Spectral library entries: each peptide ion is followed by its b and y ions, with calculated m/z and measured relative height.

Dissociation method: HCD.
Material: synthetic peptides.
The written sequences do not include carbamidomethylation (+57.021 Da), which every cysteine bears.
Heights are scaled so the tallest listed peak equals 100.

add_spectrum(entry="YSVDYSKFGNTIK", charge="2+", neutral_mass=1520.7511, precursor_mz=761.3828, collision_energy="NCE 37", mzs=np.array([1172.595, 1057.568, 894.504, 807.472, 679.377, 586.801, 532.309, 465.198, 361.245, 260.197, 251.103, 147.113]), intensities=np.array([35, 25, 59, 12, 65, 16, 33, 29, 18, 33, 100, 48]), label=["y10", "y9", "y8", "y7", "y6", "y10++", "y5", "b4", "y3", "y2", "b2", "y1"])

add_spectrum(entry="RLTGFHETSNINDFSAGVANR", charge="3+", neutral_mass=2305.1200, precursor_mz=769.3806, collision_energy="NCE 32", mzs=np.array([1364.655, 1277.623, 1163.580, 1143.554, 1050.496, 1009.490, 968.451, 942.479, 936.453, 841.432, 821.426, 816.892, 743.358, 712.389, 685.844, 674.358, 628.823, 587.326, 575.330, 572.281, 516.289, 515.259, 471.743, 459.267, 428.262, 421.219, 360.199, 356.698, 289.162, 175.119]), intensities=np.array([11, 8, 16, 17, 81, 6, 5, 11, 38, 27, 58, 12, 44, 52, 15, 74, 42, 39, 42, 100, 44, 20, 45, 5, 9, 63, 18, 33, 5, 24]), label=["y13", "y12", "y11", "b10", "y10", "b19++", "y18++", "b8", "y9", "b7", "y8", "b14++", "b13++", "b6", "b12++", "y7", "b11++", "y6", "b5", "b10++", "y5", "b9++", "b8++", "y4", "b4", "b7++", "y3", "b6++", "y2", "y1"])

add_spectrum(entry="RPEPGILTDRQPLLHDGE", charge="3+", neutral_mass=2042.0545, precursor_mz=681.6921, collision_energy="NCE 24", mzs=np.array([979.521, 943.984, 895.458, 862.484, 830.936, 793.954, 780.389, 763.446, 737.412, 697.357, 683.336, 650.362, 632.344, 570.252, 568.315, 532.778, 457.168, 383.204, 320.109, 254.161, 205.082, 148.060]), intensities=np.array([8, 5, 3, 21, 10, 100, 8, 3, 41, 1, 4, 5, 26, 15, 11, 23, 53, 10, 10, 5, 3, 7]), label=["b9", "y17++", "y16++", "b15++", "y15++", "b14++", "y7", "b7", "b13++", "y12++", "y6", "b6", "b11++", "y5", "b10++", "y9++", "y4", "b3", "y3", "b2", "y2", "y1"])

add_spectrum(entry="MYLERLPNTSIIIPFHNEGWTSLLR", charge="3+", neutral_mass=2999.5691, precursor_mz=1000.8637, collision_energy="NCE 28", mzs=np.array([1788.972, 1569.817, 1544.850, 1456.733, 1431.766, 1359.680, 1318.682, 1212.612, 1206.612, 1205.598, 1118.566, 1085.062, 1075.553, 1020.540, 1017.519, 963.519, 961.510, 903.476, 841.954, 832.468, 806.423, 785.412, 772.929, 728.870, 716.387, 680.344, 659.845, 606.810, 603.303, 589.367, 559.787, 295.111, 288.203, 175.119]), intensities=np.array([5, 9, 35, 100, 26, 9, 23, 15, 10, 15, 3, 5, 24, 5, 3, 3, 14, 3, 8, 16, 9, 17, 4, 84, 18, 6, 22, 27, 21, 5, 5, 6, 3, 9]), label=["b15", "y13", "b13", "y12", "b12", "y11", "b11", "y10", "b20++", "b10", "b9", "b18++", "y9", "b17++", "b8", "b16++", "y8", "b7", "y14++", "y7", "b6", "y13++", "b13++", "y12++", "b12++", "y11++", "b11++", "y10++", "b10++", "y5", "b9++", "b2", "y2", "y1"])

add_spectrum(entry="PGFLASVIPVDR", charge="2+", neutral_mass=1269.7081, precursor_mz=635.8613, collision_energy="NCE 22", mzs=np.array([1173.663, 1116.641, 1096.604, 969.573, 856.489, 785.452, 698.420, 672.372, 599.351, 573.303, 558.824, 486.267, 415.234, 302.150, 175.119, 155.081]), intensities=np.array([3, 4, 3, 14, 47, 93, 21, 22, 46, 12, 3, 100, 28, 21, 5, 5]), label=["y11", "y10", "b11", "y9", "y8", "y7", "y6", "b7", "y5", "b6", "y10++", "y4", "b4", "b3", "y1", "b2"])

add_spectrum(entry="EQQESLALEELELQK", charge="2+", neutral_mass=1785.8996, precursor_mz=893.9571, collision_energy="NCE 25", mzs=np.array([1529.806, 1512.743, 1401.747, 1399.659, 1272.705, 1270.616, 1185.672, 1157.532, 1072.589, 1028.490, 1001.551, 899.447, 888.467, 786.363, 765.406, 759.425, 715.326, 630.382, 602.242, 517.298, 515.210, 388.255, 386.167, 275.171, 258.108, 147.113]), intensities=np.array([31, 8, 32, 3, 58, 2, 35, 2, 100, 3, 76, 7, 53, 11, 15, 25, 9, 13, 4, 23, 10, 22, 10, 9, 33, 10]), label=["y13", "b13", "y12", "b12", "y11", "b11", "y10", "b10", "y9", "b9", "y8", "b8", "y7", "b7", "y13++", "y6", "b6", "y5", "b5", "y4", "b4", "y3", "b3", "y2", "b2", "y1"])

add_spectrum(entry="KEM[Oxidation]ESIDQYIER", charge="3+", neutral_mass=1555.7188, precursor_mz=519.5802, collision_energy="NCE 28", mzs=np.array([1140.488, 977.424, 936.479, 849.366, 823.394, 734.339, 708.367, 621.255, 580.309, 570.747, 534.223, 489.216, 425.187, 417.246, 412.201, 405.180, 367.673, 354.687, 311.131, 304.162, 290.658, 258.145, 209.126, 175.119]), intensities=np.array([3, 19, 1, 27, 42, 39, 36, 56, 100, 4, 14, 3, 13, 98, 7, 9, 3, 6, 15, 43, 9, 1, 5, 19]), label=["b9", "b8", "y7", "b7", "y6", "b6", "y5", "b5", "y4", "b9++", "b4", "b8++", "b7++", "y3", "y6++", "b3", "b6++", "y5++", "b5++", "y2", "y4++", "b2", "y3++", "y1"])

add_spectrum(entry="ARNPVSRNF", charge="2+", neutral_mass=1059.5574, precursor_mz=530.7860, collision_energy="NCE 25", mzs=np.array([833.426, 719.383, 625.342, 538.310, 523.262, 448.246, 417.217, 391.225, 360.195, 342.188, 228.146, 166.086]), intensities=np.array([100, 98, 11, 32, 60, 72, 11, 66, 9, 55, 38, 17]), label=["y7", "y6", "b6", "b5", "y4", "b8++", "y7++", "b7++", "y6++", "b3", "b2", "y1"])

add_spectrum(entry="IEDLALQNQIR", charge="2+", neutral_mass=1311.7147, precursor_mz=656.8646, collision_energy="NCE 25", mzs=np.array([1199.638, 1138.610, 1070.595, 1025.526, 955.568, 897.468, 842.484, 783.425, 771.447, 658.363, 655.366, 600.323, 542.282, 535.801, 530.305, 478.288, 471.245, 421.746, 416.262, 386.227, 358.161, 288.203, 243.134, 175.119]), intensities=np.array([8, 2, 50, 2, 15, 1, 70, 5, 78, 70, 11, 5, 39, 5, 44, 3, 20, 3, 10, 2, 100, 15, 64, 26]), label=["y10", "b10", "y9", "b9", "y8", "b8", "y7", "b7", "y6", "y5", "b6", "y10++", "b5", "y9++", "y4", "y8++", "b4", "y7++", "y3", "y6++", "b3", "y2", "b2", "y1"])